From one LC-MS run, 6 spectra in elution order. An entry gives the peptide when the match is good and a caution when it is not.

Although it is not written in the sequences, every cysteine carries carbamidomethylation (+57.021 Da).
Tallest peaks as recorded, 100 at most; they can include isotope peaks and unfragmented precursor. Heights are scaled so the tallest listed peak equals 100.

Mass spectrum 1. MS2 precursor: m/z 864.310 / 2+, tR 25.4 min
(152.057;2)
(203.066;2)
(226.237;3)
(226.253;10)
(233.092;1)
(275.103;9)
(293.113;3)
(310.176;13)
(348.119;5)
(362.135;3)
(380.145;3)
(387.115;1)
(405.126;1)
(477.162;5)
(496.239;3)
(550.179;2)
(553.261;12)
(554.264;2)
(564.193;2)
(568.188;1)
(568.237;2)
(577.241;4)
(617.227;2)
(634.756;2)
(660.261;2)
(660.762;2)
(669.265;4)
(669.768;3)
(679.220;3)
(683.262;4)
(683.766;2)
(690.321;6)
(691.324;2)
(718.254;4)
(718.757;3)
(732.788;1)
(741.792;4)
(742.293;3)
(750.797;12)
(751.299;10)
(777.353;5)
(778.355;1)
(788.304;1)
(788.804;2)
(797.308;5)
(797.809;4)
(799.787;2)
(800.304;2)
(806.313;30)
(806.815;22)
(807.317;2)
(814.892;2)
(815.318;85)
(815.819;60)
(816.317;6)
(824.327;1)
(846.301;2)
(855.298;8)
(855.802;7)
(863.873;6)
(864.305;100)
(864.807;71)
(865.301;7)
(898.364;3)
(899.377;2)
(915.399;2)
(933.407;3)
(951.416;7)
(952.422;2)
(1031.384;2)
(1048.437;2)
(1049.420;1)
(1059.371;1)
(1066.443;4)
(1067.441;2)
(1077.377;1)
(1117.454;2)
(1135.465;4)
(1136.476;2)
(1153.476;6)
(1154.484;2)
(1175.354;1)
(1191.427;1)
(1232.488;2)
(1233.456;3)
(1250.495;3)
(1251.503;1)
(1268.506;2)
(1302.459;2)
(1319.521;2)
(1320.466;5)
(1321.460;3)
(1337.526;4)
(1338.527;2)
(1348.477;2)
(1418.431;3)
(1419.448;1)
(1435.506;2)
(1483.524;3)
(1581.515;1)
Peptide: (ac)-SYSDS(ph)DSSSHGGEYK
Certainty: favoured
Runners-up: (ac)-SYS(ph)DSDSSSHGGEYK - outside chance; (ac)-SYSDSDS(ph)SSHGGEYK - outside chance
Interpreted peaks, assuming the first: 203.066 (int SD), 275.103 (b2-H2O), 293.113 (b2), 310.176 (y2), 362.135 (b3-H2O), 380.145 (b3), 477.162 (b4-H2O), 496.239 (y4), 553.261 (y5), 554.264 (y5 M+1), 564.193 (b5-H3PO4), 568.237 (y11-H3PO4++), 617.227 (y11++), 669.265 (y13-H3PO4++), 669.768 (y13-H3PO4++ M+1), 679.220 (b6-H3PO4), 690.321 (y6), 691.324 (y6 M+1), 718.254 (y13++), 718.757 (y13++ M+1), 750.797 (y14-H3PO4++), 751.299 (y14-H3PO4++ M+1), 777.353 (y7), 778.355 (y7 M+1), 799.787 (y14++), 815.318 (parent-H3PO4++), 815.819 (parent-H3PO4++ M+1), 816.317 (parent-H3PO4++ M+2), 855.298 (parent-H2O++), 855.802 (parent-H2O++ M+1), 864.305 (parent++), 864.807 (parent++ M+1), 865.301 (parent++ M+2), 933.407 (y9-H2O), 951.416 (y9), 952.422 (y9 M+1), 1048.437 (y10-H2O), 1049.420 (y10-NH3), 1066.443 (y10), 1067.441 (y10 M+1), 1077.377 (b10-H3PO4), 1135.465 (y11-H3PO4), 1136.476 (y11-H3PO4 M+1), 1175.354 (b10), 1191.427 (b12-H3PO4), 1250.495 (y12-H3PO4), 1251.503 (y12-H3PO4 M+1), 1320.466 (b13-H3PO4), 1321.460 (b13-H3PO4 M+1), 1337.526 (y13-H3PO4), 1338.527 (y13-H3PO4 M+1), 1348.477 (y12), 1418.431 (b13), 1435.506 (y13), 1483.524 (b14-H3PO4), 1581.515 (b14)

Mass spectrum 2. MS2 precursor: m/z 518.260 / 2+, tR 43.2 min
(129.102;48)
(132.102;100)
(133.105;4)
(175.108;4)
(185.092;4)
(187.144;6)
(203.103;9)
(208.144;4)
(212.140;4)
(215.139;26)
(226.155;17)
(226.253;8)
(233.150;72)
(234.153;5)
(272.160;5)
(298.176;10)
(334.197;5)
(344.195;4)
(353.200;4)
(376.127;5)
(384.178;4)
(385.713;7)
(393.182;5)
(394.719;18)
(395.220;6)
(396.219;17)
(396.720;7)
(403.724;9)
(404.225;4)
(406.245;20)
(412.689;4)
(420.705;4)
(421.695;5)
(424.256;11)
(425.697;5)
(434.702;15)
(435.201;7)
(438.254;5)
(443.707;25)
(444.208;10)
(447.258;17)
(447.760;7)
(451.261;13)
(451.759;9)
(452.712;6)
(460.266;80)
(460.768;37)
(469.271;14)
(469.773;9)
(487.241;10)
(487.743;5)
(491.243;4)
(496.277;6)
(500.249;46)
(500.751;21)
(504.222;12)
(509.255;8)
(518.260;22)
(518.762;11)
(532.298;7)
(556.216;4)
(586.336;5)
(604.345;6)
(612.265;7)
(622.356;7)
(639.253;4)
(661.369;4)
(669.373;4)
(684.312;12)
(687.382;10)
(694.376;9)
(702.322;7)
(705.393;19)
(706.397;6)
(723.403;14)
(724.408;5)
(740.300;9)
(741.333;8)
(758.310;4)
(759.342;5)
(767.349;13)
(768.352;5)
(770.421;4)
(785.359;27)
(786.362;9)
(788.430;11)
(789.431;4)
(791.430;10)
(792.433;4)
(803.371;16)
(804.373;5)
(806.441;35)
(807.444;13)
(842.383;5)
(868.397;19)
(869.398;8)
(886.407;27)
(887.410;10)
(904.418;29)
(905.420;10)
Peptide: KPPT(ph)PTTTL
Certainty: secure
Runners-up: none in contention
Interpreted peaks: 132.102 (y1), 133.105 (y1 M+1), 175.108 (int TT-CO), 185.092 (int TT-H2O), 203.103 (int TT), 208.144 (b2-H2O), 215.139 (y2-H2O), 226.155 (b2), 233.150 (y2), 234.153 (y2 M+1), 334.197 (y3), 353.200 (b7-H3PO4++), 376.127 (int PPT(ph)), 393.182 (b7-H2O++), 403.724 (b8-H3PO4++), 404.225 (b8-H3PO4++ M+1), 406.245 (b4-H3PO4), 443.707 (b8-H2O++), 444.208 (b8-H2O++ M+1), 452.712 (b8++), 469.271 (parent-H3PO4++), 469.773 (parent-H3PO4++ M+1), 504.222 (b4), 509.255 (parent-H2O++), 518.260 (parent++), 518.762 (parent++ M+1), 532.298 (y5), 604.345 (b6-H3PO4), 684.312 (b6-H2O), 702.322 (b6), 705.393 (b7-H3PO4), 706.397 (b7-H3PO4 M+1), 785.359 (b7-H2O), 786.362 (b7-H2O M+1), 803.371 (b7), 804.373 (b7 M+1), 806.441 (b8-H3PO4), 807.444 (b8-H3PO4 M+1), 886.407 (b8-H2O), 887.410 (b8-H2O M+1), 904.418 (b8), 905.420 (b8 M+1)

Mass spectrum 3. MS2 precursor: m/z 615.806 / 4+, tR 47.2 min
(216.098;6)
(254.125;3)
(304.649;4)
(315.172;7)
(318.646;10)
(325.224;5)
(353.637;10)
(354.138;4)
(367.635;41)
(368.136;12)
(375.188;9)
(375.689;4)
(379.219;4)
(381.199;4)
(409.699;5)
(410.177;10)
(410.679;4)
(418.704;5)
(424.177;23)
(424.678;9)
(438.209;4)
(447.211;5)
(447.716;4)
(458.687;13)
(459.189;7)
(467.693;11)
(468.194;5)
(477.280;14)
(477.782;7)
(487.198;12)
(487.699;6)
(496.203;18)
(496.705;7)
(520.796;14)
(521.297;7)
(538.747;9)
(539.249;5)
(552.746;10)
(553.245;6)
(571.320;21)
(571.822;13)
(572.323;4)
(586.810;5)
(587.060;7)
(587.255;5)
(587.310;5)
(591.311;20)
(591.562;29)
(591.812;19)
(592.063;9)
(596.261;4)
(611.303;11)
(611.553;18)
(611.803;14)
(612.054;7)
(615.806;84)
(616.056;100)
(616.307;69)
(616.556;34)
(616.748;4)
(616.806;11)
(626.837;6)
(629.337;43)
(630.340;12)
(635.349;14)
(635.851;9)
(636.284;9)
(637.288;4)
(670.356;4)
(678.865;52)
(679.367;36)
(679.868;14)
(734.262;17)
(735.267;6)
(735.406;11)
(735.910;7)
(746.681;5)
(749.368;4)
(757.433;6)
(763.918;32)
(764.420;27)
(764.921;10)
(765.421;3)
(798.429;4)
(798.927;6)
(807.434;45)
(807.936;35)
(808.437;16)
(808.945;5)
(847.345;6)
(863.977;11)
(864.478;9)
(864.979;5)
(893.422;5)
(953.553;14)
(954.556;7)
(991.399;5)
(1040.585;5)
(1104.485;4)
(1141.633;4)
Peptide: RSHS(ph)GELSGLSQTSPVKPGSVNR
Certainty: probable
Runners-up: none in contention
Interpreted peaks: 216.098 (int SQ), 254.125 (b5-H3PO4++), 315.172 (y6++), 318.646 (b6-H3PO4++), 325.224 (int PVK), 367.635 (b6++), 368.136 (b6++ M+1), 375.188 (b7-H3PO4++), 375.689 (b7-H3PO4++ M+1), 379.219 (y7++), 381.199 (b3), 418.704 (b8-H3PO4++), 424.177 (b7++), 424.678 (b7++ M+1), 447.211 (b9-H3PO4++), 447.716 (b9-H3PO4++ M+1), 458.687 (b8-H2O++), 459.189 (b8-H2O++ M+1), 467.693 (b8++), 468.194 (b8++ M+1), 477.280 (y9++), 477.782 (y9++ M+1), 487.198 (b9-H2O++), 487.699 (b9-H2O++ M+1), 496.203 (b9++), 496.705 (b9++ M+1), 520.796 (y10++), 521.297 (y10++ M+1), 552.746 (b10++), 553.245 (b10++ M+1), 571.320 (y11++), 571.822 (y11++ M+1), 572.323 (y11++ M+2), 587.255 (b11-H2O++), 591.311 (parent-H3PO4++++), 591.562 (parent-H3PO4++++ M+1), 591.812 (parent-H3PO4++++ M+2), 592.063 (parent-H3PO4++++ M+3), 596.261 (b11++), 611.553 (parent-NH3++++), 611.803 (parent-NH3++++ M+1), 612.054 (parent-NH3++++ M+2), 615.806 (parent++++), 616.056 (parent++++ M+1), 616.307 (parent++++ M+2), 616.556 (parent++++ M+3), 626.837 (y12-NH3++), 629.337 (y6), 630.340 (y6 M+1), 635.349 (y12++), 635.851 (y12++ M+1), 636.284 (b6-H3PO4), 637.288 (b6-H3PO4 M+1), 670.356 (y13-NH3++), 678.865 (y13++), 679.367 (y13++ M+1), 679.868 (y13++ M+2), 734.262 (b6), 735.267 (b6 M+1), 735.406 (y14++), 735.910 (y14++ M+1), 749.368 (b7-H3PO4), 757.433 (y7), 763.918 (y15++), 764.420 (y15++ M+1), 764.921 (y15++ M+2), 765.421 (y15++ M+3), 798.429 (y16-H2O++), 798.927 (y16-NH3++), 807.434 (y16++), 807.936 (y16++ M+1), 808.437 (y16++ M+2), 808.945 (y16++ M+3), 847.345 (b7), 863.977 (y17++), 864.478 (y17++ M+1), 864.979 (y17++ M+2), 893.422 (b9-H3PO4), 953.553 (y9), 954.556 (y9 M+1), 991.399 (b9), 1040.585 (y10), 1104.485 (b10), 1141.633 (y11)

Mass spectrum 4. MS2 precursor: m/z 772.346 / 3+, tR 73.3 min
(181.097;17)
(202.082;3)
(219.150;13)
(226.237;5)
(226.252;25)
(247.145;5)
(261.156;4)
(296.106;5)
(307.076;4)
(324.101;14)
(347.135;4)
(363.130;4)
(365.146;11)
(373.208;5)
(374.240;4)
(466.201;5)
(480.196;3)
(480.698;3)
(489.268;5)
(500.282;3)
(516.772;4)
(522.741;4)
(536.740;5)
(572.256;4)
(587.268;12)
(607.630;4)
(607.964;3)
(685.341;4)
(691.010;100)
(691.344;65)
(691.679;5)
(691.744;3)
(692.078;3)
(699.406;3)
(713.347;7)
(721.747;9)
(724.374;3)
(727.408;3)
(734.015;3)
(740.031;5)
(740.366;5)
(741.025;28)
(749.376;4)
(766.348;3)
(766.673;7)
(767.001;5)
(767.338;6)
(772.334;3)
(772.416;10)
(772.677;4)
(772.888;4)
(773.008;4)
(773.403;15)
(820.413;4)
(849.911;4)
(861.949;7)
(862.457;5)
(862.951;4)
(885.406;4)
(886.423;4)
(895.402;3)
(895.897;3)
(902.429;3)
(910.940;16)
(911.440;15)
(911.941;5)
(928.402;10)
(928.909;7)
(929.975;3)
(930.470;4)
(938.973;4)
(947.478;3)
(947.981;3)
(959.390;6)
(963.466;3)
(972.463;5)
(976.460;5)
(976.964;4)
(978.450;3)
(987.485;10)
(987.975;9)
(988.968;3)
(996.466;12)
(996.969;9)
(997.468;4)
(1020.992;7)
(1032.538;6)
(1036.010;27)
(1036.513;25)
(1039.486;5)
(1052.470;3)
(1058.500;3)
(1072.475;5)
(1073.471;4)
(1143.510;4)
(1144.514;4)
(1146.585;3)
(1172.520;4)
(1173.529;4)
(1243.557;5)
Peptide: YCPQHCILASNTS(ph)TIDLNK
Certainty: favoured
Runners-up: YCPQHCILASNTST(ph)IDLNK - outside chance; YCPQHCILASNT(ph)STIDLNK - outside chance
Interpreted peaks, assuming the first: 261.156 (y2), 296.106 (a2), 324.101 (b2), 374.240 (y3), 480.196 (b7++), 480.698 (b7++ M+1), 489.268 (y4), 536.740 (b8++), 572.256 (b9++), 766.348 (parent-H2O+++), 766.673 (parent-NH3+++), 767.001 (parent-NH3+++ M+1), 767.338 (parent-NH3+++ M+2), 947.478 (y17-H3PO4++), 947.981 (y17-H3PO4++ M+1), 959.390 (b7), 996.466 (y17++), 996.969 (y17++ M+1), 997.468 (y17++ M+2), 1072.475 (b8), 1073.471 (b8 M+1), 1143.510 (b9), 1144.514 (b9 M+1), 1172.520 (y10), 1173.529 (y10 M+1), 1243.557 (y11)

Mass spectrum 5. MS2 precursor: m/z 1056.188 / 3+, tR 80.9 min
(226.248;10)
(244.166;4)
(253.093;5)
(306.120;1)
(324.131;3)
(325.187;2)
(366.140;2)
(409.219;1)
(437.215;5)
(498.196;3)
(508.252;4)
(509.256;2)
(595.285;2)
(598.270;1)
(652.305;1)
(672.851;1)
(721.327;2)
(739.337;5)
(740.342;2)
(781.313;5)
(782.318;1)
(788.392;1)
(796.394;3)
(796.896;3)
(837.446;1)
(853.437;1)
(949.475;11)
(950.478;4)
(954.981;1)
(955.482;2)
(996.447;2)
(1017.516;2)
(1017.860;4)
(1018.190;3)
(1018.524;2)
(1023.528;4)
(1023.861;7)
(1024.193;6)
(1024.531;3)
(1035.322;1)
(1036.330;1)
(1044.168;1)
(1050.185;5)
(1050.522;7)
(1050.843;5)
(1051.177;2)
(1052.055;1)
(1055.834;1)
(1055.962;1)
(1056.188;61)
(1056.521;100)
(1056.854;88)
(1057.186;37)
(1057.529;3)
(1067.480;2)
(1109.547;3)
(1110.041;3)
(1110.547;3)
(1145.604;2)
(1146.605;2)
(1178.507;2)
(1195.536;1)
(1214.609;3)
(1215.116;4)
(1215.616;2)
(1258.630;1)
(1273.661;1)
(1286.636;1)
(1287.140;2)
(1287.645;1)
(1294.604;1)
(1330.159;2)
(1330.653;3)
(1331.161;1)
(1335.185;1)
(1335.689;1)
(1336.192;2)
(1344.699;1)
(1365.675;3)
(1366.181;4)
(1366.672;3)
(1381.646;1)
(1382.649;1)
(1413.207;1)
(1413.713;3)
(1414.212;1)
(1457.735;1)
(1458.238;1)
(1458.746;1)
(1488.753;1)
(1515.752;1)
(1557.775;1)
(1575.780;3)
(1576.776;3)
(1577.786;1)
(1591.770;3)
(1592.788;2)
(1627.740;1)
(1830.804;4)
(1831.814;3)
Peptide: HDAIASGSPLPVQASGSPLSVQASKPADSS(ph)PK
Certainty: favoured
Runners-up: HDAIASGSPLPVQASGSPLSVQASKPADS(ph)SPK - outside chance
Interpreted peaks, assuming the first: 244.166 (y2), 253.093 (b2), 306.120 (b3-H2O), 324.131 (b3), 325.187 (int PVQ), 409.219 (a4), 437.215 (b4), 498.196 (y4), 508.252 (b5), 509.256 (b5 M+1), 595.285 (b6), 598.270 (y11++), 652.305 (b7), 672.851 (b14++), 721.327 (b8-H2O), 739.337 (b8), 740.342 (b8 M+1), 781.313 (y7), 782.318 (y7 M+1), 788.392 (b17++), 796.394 (y15++), 796.896 (y15++ M+1), 949.475 (b10), 950.478 (b10 M+1), 996.447 (y9), 1023.528 (parent-H3PO4+++), 1023.861 (parent-H3PO4+++ M+1), 1024.193 (parent-H3PO4+++ M+2), 1024.531 (parent-H3PO4+++ M+3), 1050.185 (parent-H2O+++), 1050.522 (parent-H2O+++ M+1), 1056.188 (parent+++), 1056.521 (parent+++ M+1), 1056.854 (parent+++ M+2), 1057.186 (parent+++ M+3), 1067.480 (y10), 1109.547 (y22++), 1110.041 (y22++ M+1), 1110.547 (y22++ M+2), 1145.604 (b12), 1146.605 (b12 M+1), 1178.507 (y11-NH3), 1195.536 (y11), 1214.609 (y24++), 1215.116 (y24++ M+1), 1215.616 (y24++ M+2), 1273.661 (b13), 1286.636 (y26++), 1287.140 (y26++ M+1), 1287.645 (y26++ M+2), 1294.604 (y12), 1330.159 (y27++), 1330.653 (y27++ M+1), 1331.161 (y27++ M+2), 1335.185 (b28++), 1335.689 (b28++ M+1), 1336.192 (b28++ M+2), 1344.699 (b14), 1365.675 (y28++), 1366.181 (y28++ M+1), 1366.672 (y28++ M+2), 1381.646 (y13), 1382.649 (y13 M+1), 1413.207 (b30-H3PO4++), 1413.713 (b15-H2O), 1457.735 (y30++), 1458.238 (y30++ M+1), 1458.746 (y30++ M+2), 1488.753 (b16), 1557.775 (b17-H2O), 1575.780 (b17), 1576.776 (b17 M+1), 1577.786 (b17 M+2), 1591.770 (y15)

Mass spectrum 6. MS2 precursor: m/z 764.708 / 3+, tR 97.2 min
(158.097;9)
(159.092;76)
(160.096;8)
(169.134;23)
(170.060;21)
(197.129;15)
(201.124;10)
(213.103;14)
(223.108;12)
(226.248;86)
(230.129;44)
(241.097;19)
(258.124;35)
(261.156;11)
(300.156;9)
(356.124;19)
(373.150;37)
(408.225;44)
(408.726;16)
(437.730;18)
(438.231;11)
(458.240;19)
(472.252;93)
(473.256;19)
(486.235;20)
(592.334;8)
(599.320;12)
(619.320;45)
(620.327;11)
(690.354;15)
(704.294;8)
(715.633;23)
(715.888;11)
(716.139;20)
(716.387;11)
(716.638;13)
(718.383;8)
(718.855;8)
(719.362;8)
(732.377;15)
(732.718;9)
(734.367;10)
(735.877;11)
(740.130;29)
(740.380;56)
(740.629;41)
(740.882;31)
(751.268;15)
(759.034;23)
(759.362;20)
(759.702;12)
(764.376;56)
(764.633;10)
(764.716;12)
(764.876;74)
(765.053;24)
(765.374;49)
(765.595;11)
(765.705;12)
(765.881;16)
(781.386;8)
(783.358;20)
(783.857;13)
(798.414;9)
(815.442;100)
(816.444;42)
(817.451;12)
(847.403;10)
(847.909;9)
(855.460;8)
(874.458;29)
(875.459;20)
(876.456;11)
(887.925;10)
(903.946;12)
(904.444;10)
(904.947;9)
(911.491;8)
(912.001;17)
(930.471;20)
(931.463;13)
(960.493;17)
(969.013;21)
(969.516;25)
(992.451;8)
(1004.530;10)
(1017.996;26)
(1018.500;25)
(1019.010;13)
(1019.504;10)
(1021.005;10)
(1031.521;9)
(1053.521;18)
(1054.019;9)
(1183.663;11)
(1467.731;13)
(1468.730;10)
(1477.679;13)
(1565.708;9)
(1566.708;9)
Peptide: WADIIKPGS(ph)VNTDPVFPNNK
Certainty: secure
Runners-up: none in contention
Interpreted peaks: 159.092 (imm. W), 160.096 (imm. W M+1), 169.134 (int PV-CO), 197.129 (int PV), 230.129 (a2), 258.124 (b2), 261.156 (y2), 300.156 (int ADI), 373.150 (b3), 408.225 (y7++), 408.726 (y7++ M+1), 458.240 (a4), 472.252 (y4), 473.256 (y4 M+1), 486.235 (b4), 599.320 (b5), 619.320 (y5), 620.327 (y5 M+1), 690.354 (b13-H3PO4++), 718.383 (y6), 734.367 (y14-H3PO4++), 759.034 (parent-NH3+++), 759.362 (parent-NH3+++ M+1), 759.702 (parent-NH3+++ M+2), 783.358 (y14++), 783.857 (y14++ M+1), 798.414 (y7-NH3), 815.442 (y7), 816.444 (y7 M+1), 817.451 (y7 M+2), 847.403 (y15++), 847.909 (y15++ M+1), 903.946 (y16++), 904.444 (y16++ M+1), 904.947 (y16++ M+2), 911.491 (y17-H3PO4++), 930.471 (y8), 960.493 (y17++), 969.013 (y18-H3PO4++), 969.516 (y18-H3PO4++ M+1), 1004.530 (y19-H3PO4++), 1017.996 (y18++), 1018.500 (y18++ M+1), 1019.010 (y18++ M+2), 1019.504 (y18++ M+3), 1031.521 (y9), 1053.521 (y19++), 1054.019 (y19++ M+1), 1467.731 (y14-H3PO4), 1468.730 (y14-H3PO4 M+1), 1477.679 (b13), 1565.708 (y14), 1566.708 (y14 M+1)

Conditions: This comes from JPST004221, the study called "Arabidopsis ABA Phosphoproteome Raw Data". The material is from Arabidopsis thaliana. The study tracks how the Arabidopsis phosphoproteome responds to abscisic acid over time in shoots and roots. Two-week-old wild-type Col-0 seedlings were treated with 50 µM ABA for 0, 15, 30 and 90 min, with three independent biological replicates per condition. Recorded for this sample: strain: Col-0; genotype: wild type; material: shoot; treatment: abscisic acid (ABA); dose: 50 µM; time: 90 min; extract: phosphopeptide enrichment (HAMMOC). Enzymatic digestion was performed using trypsin. The peptide ions were fragmented by HCD; the mass spectrometer was Q Exactive.